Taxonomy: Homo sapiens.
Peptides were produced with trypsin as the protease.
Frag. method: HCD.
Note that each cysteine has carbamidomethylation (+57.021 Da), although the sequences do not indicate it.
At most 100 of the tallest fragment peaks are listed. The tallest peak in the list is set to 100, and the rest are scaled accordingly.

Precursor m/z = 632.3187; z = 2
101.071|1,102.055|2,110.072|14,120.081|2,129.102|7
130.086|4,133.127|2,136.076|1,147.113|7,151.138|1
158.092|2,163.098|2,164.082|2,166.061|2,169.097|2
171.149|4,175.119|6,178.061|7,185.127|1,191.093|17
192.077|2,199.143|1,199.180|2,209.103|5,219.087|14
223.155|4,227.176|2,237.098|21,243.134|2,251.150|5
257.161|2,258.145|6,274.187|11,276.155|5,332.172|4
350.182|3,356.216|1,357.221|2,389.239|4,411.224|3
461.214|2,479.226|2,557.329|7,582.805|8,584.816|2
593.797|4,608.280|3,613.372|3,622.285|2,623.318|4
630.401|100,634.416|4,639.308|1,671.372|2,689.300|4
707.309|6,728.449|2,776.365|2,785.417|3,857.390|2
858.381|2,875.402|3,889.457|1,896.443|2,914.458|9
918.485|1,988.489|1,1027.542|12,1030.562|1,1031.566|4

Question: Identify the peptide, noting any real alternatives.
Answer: {"[Acetyl]-GHLENNPALEK": "almost certain"}

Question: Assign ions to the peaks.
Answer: 102.06 (E immonium) | 110.07 (H immonium) | 129.10 (y1-H2O) | 130.09 (y1-NH3) | 147.11 (y1) | 169.10 (int(PA)) | 185.13 (int(AL)) | 209.10 (a2) | 219.09 (b2-H2O) | 223.16 (int(HL-CO)) | 237.10 (b2) | 243.13 (int(LE)) | 251.15 (int(HL)) | 258.15 (y2-H2O) | 276.16 (y2) | 332.17 (b3-H2O) | 350.18 (b3) | 389.24 (y3) | 411.22 (int(PALE)) | 461.21 (b4-H2O) | 479.23 (b4) | 557.33 (y5) | 582.81 (y10++) | 623.32 (p-H2O++) | 671.37 (y6) | 689.30 (b6-H2O) | 707.31 (b6) | 785.42 (y7) | 857.39 (b8-H2O) | 858.38 (b8-NH3) | 875.40 (b8) | 896.44 (y8-H2O) | 914.46 (y8) | 988.49 (b9) | 1027.54 (y9)

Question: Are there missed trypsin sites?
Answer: None.

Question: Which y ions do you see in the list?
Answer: y1, y2, y3, y5, y6, y7, y8, y9 and y10.

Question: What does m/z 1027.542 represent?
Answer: It is y9 at m/z 1027.542: the last 9 residues (LENNPALEK), charge 1+.